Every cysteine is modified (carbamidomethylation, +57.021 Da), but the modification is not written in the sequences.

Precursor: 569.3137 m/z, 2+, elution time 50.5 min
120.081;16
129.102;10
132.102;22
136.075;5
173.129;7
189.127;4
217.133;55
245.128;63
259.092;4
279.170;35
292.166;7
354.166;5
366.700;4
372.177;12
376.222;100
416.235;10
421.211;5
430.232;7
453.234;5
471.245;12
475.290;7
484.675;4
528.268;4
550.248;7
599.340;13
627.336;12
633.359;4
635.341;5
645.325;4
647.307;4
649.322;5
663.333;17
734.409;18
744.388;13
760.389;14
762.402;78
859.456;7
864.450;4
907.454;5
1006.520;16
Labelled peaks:
y1 +L 132.102
y2 +F 279.170
y3 +P 376.222
y4 +V 475.290
b2 +YK 292.166
b3 +E 421.211
b4 +E 550.248
b5 +L 663.333
b6 +V 762.402
b7 +P 859.456
b7 2+ 430.232
b8 +F 1006.520
b5-H2O 645.325
b6-H2O 744.388
a5 635.341
a6 734.409
PF-CO internal 217.133
PF internal 245.128
EE internal 259.092
EEL-H2O internal 354.166
EEL internal 372.177
EELV internal 471.245
imm(F) 120.081
imm(Y) 136.075
Rank 1: YKEELVPFL (almost certain, 99%)
Modifications: none
Monoisotopic mass: 1136.6118 Da
Share of listed intensity explained: 83%
Bond coverage: 7 of 8
Neutral mass: 1136.613 Da
Cleavage: one end was not made by the enzyme

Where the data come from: Sample conditions: run type: standard; material: synthetic tryptic peptide pool. MS/MS on Orbitrap Fusion ETD, fragmentation by HCD. Source: synthetic peptides.